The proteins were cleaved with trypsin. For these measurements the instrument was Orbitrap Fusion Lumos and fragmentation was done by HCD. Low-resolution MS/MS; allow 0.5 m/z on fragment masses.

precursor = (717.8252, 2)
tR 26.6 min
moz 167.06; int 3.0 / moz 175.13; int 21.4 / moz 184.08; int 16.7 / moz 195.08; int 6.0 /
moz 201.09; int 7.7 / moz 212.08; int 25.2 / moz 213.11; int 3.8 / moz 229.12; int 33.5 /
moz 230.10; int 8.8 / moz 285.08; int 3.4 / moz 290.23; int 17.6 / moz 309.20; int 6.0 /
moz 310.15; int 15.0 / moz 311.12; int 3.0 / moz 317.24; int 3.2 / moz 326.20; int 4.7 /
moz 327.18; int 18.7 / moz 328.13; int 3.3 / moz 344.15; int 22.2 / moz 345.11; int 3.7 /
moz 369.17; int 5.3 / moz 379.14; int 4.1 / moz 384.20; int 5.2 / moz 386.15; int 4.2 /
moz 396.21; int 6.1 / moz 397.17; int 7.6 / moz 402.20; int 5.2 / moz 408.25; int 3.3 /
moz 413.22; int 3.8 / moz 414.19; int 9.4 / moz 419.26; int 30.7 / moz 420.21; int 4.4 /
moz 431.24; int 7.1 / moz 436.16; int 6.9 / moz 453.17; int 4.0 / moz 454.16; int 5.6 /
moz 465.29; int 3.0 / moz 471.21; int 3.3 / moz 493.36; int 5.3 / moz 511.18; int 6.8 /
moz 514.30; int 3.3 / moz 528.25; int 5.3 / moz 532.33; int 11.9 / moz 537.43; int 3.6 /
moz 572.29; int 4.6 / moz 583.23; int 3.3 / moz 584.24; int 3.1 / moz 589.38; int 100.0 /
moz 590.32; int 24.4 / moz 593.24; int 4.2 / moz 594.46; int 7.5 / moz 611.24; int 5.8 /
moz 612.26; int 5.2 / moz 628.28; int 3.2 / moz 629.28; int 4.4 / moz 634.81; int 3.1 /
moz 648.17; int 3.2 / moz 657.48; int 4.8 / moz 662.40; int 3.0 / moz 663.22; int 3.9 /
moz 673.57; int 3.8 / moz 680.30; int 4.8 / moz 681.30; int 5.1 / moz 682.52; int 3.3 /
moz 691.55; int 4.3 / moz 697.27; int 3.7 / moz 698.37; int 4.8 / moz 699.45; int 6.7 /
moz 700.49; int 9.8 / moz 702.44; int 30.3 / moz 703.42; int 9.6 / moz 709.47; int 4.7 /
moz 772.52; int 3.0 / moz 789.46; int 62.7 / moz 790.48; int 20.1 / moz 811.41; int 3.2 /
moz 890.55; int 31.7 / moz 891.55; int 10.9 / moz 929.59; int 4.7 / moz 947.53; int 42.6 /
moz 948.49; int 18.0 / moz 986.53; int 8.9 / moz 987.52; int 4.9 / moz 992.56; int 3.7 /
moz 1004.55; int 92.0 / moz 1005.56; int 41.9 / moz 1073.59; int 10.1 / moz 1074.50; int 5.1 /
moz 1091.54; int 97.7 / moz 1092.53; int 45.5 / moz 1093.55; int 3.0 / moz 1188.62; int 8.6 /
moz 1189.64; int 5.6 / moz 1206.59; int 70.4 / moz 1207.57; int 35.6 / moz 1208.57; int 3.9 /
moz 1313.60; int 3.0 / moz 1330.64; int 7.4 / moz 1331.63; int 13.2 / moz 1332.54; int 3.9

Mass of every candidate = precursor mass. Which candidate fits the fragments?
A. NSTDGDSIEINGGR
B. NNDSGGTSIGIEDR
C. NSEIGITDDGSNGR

The answer is B, NNDSGGTSIGIEDR.

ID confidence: 99%
Ions assigned:
m/z 175.13: y1
m/z 201.09: a2
m/z 212.08: b2-NH3
m/z 229.12: b2
m/z 290.23: y2
m/z 326.20: b3-H2O
m/z 327.18: b3-NH3
m/z 344.15: b3
m/z 402.20: y3-NH3
m/z 413.22: b4-H2O
m/z 414.19: b4-NH3
m/z 419.26: y3
m/z 420.21: y3+i
m/z 431.24: b4
m/z 471.21: b5-NH3
m/z 514.30: y4-H2O
m/z 528.25: b6-NH3
m/z 532.33: y4
m/z 572.29: y5-NH3
m/z 589.38: y5
m/z 590.32: y5+i
m/z 628.28: b7-H2O
m/z 629.28: b7-NH3
m/z 702.44: y6
m/z 703.42: y6+i
m/z 772.52: y7-NH3
m/z 789.46: y7
m/z 790.48: y7+i
m/z 890.55: y8
m/z 891.55: y8+i
m/z 929.59: y9-H2O
m/z 947.53: y9
m/z 948.49: y9+i
m/z 986.53: y10-H2O
m/z 1004.55: y10
m/z 1005.56: y10+i
m/z 1073.59: y11-H2O
m/z 1091.54: y11
m/z 1092.53: y11+i
m/z 1188.62: y12-H2O
m/z 1206.59: y12
m/z 1207.57: y12+i